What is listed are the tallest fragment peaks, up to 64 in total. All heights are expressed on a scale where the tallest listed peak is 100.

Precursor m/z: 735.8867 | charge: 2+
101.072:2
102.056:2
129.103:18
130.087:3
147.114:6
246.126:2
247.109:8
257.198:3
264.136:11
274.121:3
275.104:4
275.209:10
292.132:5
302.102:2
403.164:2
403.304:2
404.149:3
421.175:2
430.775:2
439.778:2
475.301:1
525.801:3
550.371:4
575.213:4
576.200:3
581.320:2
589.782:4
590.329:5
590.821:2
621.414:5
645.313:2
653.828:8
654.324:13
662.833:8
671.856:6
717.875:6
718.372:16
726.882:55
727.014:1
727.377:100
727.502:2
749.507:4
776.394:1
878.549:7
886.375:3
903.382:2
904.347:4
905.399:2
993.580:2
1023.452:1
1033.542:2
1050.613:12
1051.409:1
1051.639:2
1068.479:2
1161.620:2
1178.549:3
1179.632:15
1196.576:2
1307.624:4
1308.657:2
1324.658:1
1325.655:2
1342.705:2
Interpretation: QYEGDEKAFKKK (almost certain, 99%)
Elemental formula: C66H103N17O21; Precursor mass error: +5.0 ppm; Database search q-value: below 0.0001; Organism: Acididesulfobacillus acetoxydans; Precursor neutral mass: 1469.759 Da; Residues the ladder does not order: none
Annotation:
147.11 → y1
275.21 → y2
403.30 → y3
550.37 → y4
621.41 → y5
749.51 → y6
878.55 → y7
439.78 → y7(2+)
993.58 → y8
1050.61 → y9
525.80 → y9(2+)
1179.63 → y10
590.33 → y10(2+)
1342.71 → y11
671.86 → y11(2+)
292.13 → b2
421.18 → b3
1068.48 → b9
1196.58 → b10
1324.66 → b11
662.83 → b11(2+)
129.10 → y1-H2O
130.09 → y1-NH3
257.20 → y2-H2O
430.78 → y7-H2O(2+)
1161.62 → y10-H2O
581.32 → y10-H2O(2+)
274.12 → b2-H2O
275.10 → b2-NH3
403.16 → b3-H2O
404.15 → b3-NH3
575.21 → b5-H2O
576.20 → b5-NH3
903.38 → b8-H2O
1178.55 → b10-H2O
589.78 → b10-H2O(2+)
1307.62 → b11-NH3
653.83 → b11-H2O(2+)
654.32 → b11-NH3(2+)
101.07 → a1
264.14 → a2
726.88 → precursor-H2O(2+)
727.38 → precursor-NH3(2+)
302.10 → internal-EGD
102.06 → imm. E

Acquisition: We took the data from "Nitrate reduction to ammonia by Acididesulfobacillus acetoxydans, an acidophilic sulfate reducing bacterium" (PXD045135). The sample analysed here came from Acididesulfobacillus acetoxydans. Experimental condition: strain: DSM 29876; material: cells; medium: anoxic basal medium with glycerol and yeast extract; time: mid-exponential phase; treatment: sulfate as electron acceptor (20 mM sulfate). Proteolytic enzyme: trypsin. Instrument used: Orbitrap Exploris 480. Fragmentation used: HCD.